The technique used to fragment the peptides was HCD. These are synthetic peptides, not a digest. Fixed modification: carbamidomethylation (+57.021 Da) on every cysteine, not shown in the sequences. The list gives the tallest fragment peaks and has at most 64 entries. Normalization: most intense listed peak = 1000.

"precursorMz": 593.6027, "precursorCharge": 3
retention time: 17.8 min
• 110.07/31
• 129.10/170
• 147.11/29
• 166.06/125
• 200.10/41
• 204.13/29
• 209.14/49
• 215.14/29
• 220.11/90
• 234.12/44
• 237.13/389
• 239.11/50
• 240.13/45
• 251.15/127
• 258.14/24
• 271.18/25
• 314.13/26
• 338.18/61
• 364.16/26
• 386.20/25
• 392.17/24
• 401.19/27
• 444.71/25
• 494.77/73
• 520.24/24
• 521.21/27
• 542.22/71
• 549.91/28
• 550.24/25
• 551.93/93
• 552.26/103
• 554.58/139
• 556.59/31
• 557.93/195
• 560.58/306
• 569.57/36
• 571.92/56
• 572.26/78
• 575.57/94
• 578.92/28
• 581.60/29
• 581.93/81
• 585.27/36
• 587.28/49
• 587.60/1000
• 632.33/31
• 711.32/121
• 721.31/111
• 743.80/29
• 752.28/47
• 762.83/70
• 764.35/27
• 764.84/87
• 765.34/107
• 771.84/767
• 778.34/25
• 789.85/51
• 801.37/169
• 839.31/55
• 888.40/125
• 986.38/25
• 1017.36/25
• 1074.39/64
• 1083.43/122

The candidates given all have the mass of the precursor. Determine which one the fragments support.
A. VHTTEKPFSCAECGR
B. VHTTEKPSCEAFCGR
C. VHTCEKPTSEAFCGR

Option A. The number of matched b and y ions is 11 for A, 9 for B and 7 for C.

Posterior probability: 0.99
Fragment ions: 392.17 (y3), 521.21 (y4), 752.28 (y6), 839.31 (y7), 986.38 (y8), 1083.43 (y9), 542.22 (y9++), 721.31 (y12++), 771.84 (y13++), 560.58 (y14+++), 237.13 (b2), 338.18 (b3), 762.83 (y13-H2O++), 585.27 (b10-H2O++), 209.14 (a2), 587.60 (precursor-H2O+++), 239.11 (int(HT)), 240.13 (int(EK-H2O)), 258.14 (int(EK)), 110.07 (H immonium)